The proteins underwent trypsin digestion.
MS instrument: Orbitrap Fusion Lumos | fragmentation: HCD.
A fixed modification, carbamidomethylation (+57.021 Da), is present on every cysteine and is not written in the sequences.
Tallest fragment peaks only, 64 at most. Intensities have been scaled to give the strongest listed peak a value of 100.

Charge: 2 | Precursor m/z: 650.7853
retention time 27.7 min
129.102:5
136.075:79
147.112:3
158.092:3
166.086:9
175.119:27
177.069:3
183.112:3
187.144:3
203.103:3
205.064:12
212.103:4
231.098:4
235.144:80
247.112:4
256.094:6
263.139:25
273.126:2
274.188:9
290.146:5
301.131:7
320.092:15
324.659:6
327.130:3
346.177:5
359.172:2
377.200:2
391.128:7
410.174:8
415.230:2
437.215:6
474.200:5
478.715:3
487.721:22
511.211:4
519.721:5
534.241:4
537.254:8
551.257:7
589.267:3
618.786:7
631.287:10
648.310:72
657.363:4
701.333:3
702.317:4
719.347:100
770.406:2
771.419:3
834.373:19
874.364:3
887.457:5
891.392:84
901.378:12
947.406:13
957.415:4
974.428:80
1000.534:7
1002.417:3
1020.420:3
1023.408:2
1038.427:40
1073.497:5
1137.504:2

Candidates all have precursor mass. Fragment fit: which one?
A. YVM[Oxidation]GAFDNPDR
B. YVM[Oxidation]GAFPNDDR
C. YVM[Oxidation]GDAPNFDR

Candidate C, YVM[Oxidation]GDAPNFDR. Count the b and y ions that match: 9 for A, 9 for B and 14 for C.

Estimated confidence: confident
Annotation: 175.119 -> y1+; 290.146 -> y2+; 437.215 -> y3+; 551.257 -> y4+; 648.310 -> y5+; 324.659 -> y5++; 719.347 -> y6+; 834.373 -> y7+; 891.392 -> y8+; 1038.427 -> y9+; 519.721 -> y9++; 1137.504 -> y10+; 263.139 -> b2+; 410.174 -> b3+; 158.092 -> y1-NH3+; 631.287 -> y5-NH3+; 701.333 -> y6-H2O+; 702.317 -> y6-NH3+; 874.364 -> y8-NH3+; 974.428 -> y9-CH4SO+; 1020.420 -> y9-H2O+; 487.721 -> y9-CH4SO++; 511.211 -> y9-NH3++; 1073.497 -> y10-CH4SO+; 346.177 -> b3-CH4SO+; 235.144 -> a2+; 618.786 -> prec-CH4SO++; 177.069 -> int(M[Oxidation]G-CO); 205.064 -> int(M[Oxidation]G); 212.103 -> int(PN); 247.112 -> int(VM[Oxidation]); 320.092 -> int(M[Oxidation]GD); 359.172 -> int(PNF); 391.128 -> int(M[Oxidation]GDA); 474.200 -> int(PNFD); 136.075 -> imm. Y